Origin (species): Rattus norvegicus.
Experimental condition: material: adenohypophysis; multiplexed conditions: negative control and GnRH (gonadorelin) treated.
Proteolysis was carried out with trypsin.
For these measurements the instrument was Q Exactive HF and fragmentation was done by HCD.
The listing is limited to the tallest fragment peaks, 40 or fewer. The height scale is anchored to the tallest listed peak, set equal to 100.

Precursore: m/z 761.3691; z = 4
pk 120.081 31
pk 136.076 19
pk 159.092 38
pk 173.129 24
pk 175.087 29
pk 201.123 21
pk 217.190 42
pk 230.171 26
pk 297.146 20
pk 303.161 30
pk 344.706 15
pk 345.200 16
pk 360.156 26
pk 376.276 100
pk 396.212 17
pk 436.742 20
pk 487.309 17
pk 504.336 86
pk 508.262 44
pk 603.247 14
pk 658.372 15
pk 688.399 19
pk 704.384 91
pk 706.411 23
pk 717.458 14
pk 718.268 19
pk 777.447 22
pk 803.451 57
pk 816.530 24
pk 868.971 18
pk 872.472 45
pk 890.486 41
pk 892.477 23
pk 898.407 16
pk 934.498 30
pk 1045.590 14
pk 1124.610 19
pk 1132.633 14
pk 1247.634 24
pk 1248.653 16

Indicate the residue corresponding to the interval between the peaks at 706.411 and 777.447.
The distance between the peaks is 71.036, which fits the residue mass of alanine (A), 71.037.

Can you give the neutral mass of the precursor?
The value is 3041.447 Da, the product of (m/z − 1.00728) and 4.

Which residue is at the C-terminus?
Lysine, written K.

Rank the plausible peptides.
[TMT6plex]-DYPVVSIEDPFDQDDWDAW[Oxidation]QK[TMT6plex], 90%

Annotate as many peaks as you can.
imm F 120.081; imm Y 136.076; imm W 159.092; int. SI-CO 173.129; int. SI 201.123; cleaved tag 230.171; b1 345.200; int. DPF 360.156; y1 376.276; y2-NH3 487.309; y2 504.336; b2 508.262; y3-H2O 688.399; b4 704.384; y3 706.411; int. PFDQDD 718.268; y4 777.447; b5 803.451; b6-H2O 872.472; b6 890.486; y5 892.477; y12^2 898.407; b9 1247.634

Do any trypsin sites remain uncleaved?
Missed sites: 0.

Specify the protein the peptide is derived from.
Alpha-enolase (Eno1, P04764), residues 286 to 306; the same sequence is also encoded elsewhere (other genes: 2).

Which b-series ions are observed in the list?
b1, b2, b4, b5, b6 and b9.

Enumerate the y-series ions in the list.
y1, y2, y3, y4, y5 and y12.